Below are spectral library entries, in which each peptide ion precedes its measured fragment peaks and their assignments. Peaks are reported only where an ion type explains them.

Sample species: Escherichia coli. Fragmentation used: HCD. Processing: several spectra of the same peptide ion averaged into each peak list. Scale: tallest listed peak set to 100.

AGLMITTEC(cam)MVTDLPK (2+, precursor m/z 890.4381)
226.156=19% = y2-H2O
242.150=42% = b3
244.166=100% = y2
357.251=30% = y3
573.327=47% = y5
672.395=24% = y6
803.432=25% = y7
963.473=52% = y8
1092.510=37% = y9
1193.557=48% = y10
1294.608=83% = y11
1407.686=32% = y12
1538.735=21% = y13
Reliability: high, 99%